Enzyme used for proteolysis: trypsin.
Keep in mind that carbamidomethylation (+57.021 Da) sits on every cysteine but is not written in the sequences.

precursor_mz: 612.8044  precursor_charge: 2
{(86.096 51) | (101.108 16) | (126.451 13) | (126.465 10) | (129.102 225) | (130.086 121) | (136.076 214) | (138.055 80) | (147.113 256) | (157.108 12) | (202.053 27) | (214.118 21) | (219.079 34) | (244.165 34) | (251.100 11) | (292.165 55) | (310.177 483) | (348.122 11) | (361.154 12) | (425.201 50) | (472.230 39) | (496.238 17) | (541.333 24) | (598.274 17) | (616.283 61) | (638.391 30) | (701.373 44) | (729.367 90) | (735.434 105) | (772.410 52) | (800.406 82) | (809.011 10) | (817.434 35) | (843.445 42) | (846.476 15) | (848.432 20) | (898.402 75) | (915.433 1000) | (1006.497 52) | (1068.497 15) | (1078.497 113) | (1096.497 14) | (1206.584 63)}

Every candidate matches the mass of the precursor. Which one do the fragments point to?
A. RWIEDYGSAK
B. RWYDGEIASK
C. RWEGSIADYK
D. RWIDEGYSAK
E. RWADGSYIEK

Choice C (RWEGSIADYK). Ion types: b and y; matched: 3 for A, 4 for B, 11 for C, 3 for D and 3 for E.

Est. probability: 99%
Marked peaks: 147.113: y1, 310.177: y2, 425.201: y3, 496.238: y4, 1068.497: y9, 472.230: b3, 616.283: b5, 729.367: b6, 800.406: b7, 915.433: b8, 1078.497: b9, 129.102: y1-H2O, 130.086: y1-NH3, 292.165: y2-H2O, 598.274: b5-H2O, 898.402: b8-NH3, 701.373: a6, 772.410: a7, 86.096: immonium L/I, 101.108: immonium K, 136.076: immonium Y
Probable second peptide in the scan: AAAM[+15.9949]EPPPPSLK (2+, m/z 612.82): 214.118: b3, 361.154: b4, 541.333: y5, 638.391: y6